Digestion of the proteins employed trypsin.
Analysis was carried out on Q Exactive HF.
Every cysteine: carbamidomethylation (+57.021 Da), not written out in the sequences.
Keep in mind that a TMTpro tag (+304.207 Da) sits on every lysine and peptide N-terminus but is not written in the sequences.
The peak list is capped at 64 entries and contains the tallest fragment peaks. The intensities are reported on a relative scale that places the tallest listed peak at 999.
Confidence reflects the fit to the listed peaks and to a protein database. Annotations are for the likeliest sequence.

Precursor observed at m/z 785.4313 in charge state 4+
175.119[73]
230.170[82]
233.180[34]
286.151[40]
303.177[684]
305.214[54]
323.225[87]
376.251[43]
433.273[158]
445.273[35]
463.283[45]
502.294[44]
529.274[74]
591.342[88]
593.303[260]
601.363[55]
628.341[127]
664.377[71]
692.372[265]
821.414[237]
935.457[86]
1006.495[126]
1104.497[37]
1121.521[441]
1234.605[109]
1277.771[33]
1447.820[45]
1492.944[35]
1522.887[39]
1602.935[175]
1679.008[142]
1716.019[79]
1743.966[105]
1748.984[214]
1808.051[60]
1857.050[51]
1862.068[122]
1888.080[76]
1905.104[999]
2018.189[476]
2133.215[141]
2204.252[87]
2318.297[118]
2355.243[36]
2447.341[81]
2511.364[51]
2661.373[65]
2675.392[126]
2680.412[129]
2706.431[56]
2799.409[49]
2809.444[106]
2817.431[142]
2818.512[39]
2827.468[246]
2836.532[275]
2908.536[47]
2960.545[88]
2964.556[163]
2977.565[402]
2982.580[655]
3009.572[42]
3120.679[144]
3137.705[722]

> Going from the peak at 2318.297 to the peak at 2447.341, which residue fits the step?
The residue mass of glutamate (E) is 129.043, which matches the gap of 129.044.

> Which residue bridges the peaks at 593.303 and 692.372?
Spacing 99.069 -> valine (V), residue mass 99.068.

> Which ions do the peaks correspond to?
- 175.12: y1
- 286.15: y2-NH3
- 303.18: y2
- 305.21: cleaved tag
- 433.27: b1
- 593.30: b2
- 628.34: y5
- 664.38: a3
- 692.37: b3
- 821.41: b4
- 935.46: b5
- 1006.50: b6
- 1104.50: b7-NH3
- 1121.52: b7
- 1234.61: b8
- 1277.77: int. PEGEKK
- 1492.94: y7
- 1679.01: y9
- 1808.05: y10
- 1888.08: y11-NH3
- 1905.10: y11
- 2018.19: y12
- 2133.22: y13
- 2204.25: y14
- 2318.30: y15
- 2447.34: y16
- 2511.36: b14
- 2706.43: y18
- 2818.51: b17-H2O
- 2836.53: b17

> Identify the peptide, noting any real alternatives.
{"QCVENADLPEGEKKPIDQR": "very high, 99%"}

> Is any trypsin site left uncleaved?
Missed cleavage count: 1; located after K13.

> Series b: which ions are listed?
b1, b2, b3, b4, b5, b6, b7, b8, b14 and b17.

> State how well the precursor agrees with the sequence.
With a calculated m/z of 785.4313, the error comes to 0.0 ppm.

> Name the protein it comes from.
26S proteasome non-ATPase regulatory subunit 1 (Psmd1, O88761), residues 111 to 129.